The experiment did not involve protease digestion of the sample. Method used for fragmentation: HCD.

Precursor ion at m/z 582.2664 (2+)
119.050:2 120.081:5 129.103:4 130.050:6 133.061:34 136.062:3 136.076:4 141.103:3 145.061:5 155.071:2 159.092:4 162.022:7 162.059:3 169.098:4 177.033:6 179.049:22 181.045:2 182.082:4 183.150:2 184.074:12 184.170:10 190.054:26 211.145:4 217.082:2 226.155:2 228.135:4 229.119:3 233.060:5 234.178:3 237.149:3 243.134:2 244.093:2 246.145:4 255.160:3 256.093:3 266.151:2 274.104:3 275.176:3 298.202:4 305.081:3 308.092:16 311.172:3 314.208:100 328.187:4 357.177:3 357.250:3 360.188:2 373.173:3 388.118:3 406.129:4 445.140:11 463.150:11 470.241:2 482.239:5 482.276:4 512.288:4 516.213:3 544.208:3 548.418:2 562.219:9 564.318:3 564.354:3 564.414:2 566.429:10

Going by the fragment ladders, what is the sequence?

Neutral mass 1162.518 Da (precursor m/z 582.2664, 2+).

Reading the y ions from the C-terminus, with water plus a proton (19.018) as the start:
y1 133.061: +114.043 = N
y2 246.145: +113.084 = L/I
y? 360.188: +114.043 = a mass that would fit N, or G + G
Step from the last y ion to MH+: 803.34 = a gap, left open

b series, read from the N-terminus, beginning at a proton (1.007):
b1 190.054: +189.047 = M(+15.99) with the terminal +42.01
b2 305.081: +115.027 = D
b3 406.129: +101.048 = T
b4 463.150: +57.021 = G
b5 562.219: +99.069 = V

Between the cleavages of b 562.219 and y 360.188, by the precursor mass: 242.13 = a gap that could be E + L/I, or K + N

Reading, N- to C-terminus: [Acetyl]-M[Oxidation]DTGV[242.13 Da][114.043 Da]LN (unresolved stretches are given as masses). Each L may be isoleucine.

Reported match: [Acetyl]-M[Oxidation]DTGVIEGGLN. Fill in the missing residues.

242.13: IE, 242.127 by calculation
114.043: GG, 114.043 by calculation
Its calculated mass is 1162.518 Da, and the precursor gives 1162.518.

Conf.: 99%
Peak identities: y1 at 133.061; y2 at 246.145; y4 at 360.188; b1 at 190.054; b2 at 305.081; b3 at 406.129; b4 at 463.150; b5 at 562.219; y2-H2O at 228.135; y2-NH3 at 229.119; b3-H2O at 388.118; b4-H2O at 445.140; b5-H2O at 544.208; a1 at 162.059; internal-EGG at 244.093; internal-DTG-H2O at 256.093; internal-DTG at 274.104; internal-IEGG at 357.177; internal-DTGV at 373.173